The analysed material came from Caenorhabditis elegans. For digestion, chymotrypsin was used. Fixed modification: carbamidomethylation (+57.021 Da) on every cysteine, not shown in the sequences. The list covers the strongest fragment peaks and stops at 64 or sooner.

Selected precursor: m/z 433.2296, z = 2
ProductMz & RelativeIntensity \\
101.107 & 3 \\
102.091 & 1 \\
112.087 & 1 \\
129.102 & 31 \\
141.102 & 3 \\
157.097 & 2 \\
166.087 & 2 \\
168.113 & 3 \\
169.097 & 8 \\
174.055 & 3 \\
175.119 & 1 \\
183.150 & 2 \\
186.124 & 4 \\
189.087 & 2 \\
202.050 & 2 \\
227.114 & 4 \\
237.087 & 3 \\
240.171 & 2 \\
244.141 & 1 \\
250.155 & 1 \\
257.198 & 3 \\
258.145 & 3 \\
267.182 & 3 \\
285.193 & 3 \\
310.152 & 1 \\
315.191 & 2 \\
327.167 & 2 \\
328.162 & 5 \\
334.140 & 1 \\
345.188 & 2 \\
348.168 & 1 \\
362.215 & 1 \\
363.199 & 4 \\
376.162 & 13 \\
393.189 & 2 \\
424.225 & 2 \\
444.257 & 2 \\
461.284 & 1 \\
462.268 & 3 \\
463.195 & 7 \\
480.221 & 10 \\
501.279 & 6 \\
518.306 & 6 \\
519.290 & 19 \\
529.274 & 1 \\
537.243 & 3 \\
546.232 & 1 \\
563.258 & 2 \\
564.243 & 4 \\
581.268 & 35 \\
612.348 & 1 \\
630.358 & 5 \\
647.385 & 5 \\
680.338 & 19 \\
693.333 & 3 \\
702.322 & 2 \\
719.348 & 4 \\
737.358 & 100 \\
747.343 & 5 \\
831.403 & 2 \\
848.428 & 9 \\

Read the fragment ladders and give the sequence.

The neutral mass is 864.445 Da for the 2+ precursor at m/z 433.2296.

y series, C-terminal residue first, counted from water plus a proton (19.018):
y 237.087: +218.069 = a mass that would fit A + M(+15.99), or M + S
y 393.189: +156.102 = R
y 480.221: +87.032 = S
y 581.268: +101.047 = T
y 680.338: +99.070 = V
y 737.358: +57.020 = G
Step from the final y ion to the whole peptide (MH+): 128.09 = K

From a start of one proton (1.007), the b ions read from the N-terminal end:
b2 186.124: +185.117 = a mass that would fit G + K
b3 285.193: +99.069 = V

Partial sequence: KGVTSR(218.069 Da).

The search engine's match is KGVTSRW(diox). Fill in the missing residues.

W(diox) weighs 218.069, for the gap of 218.069.
Whole peptide: calculated 864.445 Da, measured 864.445.

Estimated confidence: 0.90
Ions assigned:
737.36	y6
581.27	y4
129.10	int. GV-CO
680.34	y5
376.16	y2-NH3
480.22	y3
169.10	b2-NH3
463.20	y3-NH3
186.12	b2
719.35	y6-H2O
564.24	y4-NH3
237.09	y1
257.20	a3
267.18	b3-H2O
101.11	a1
285.19	b3
168.11	b2-H2O
258.15	int. GVT
393.19	y2
345.19	int. TSR
563.26	y4-H2O
157.10	int. GV
424.23	precursor-H2O²⁺
189.09	int. TS
444.26	int. VTSR
315.19	b6²⁺
244.14	int. SR
612.35	b6-NH3
112.09	immonium R-NH3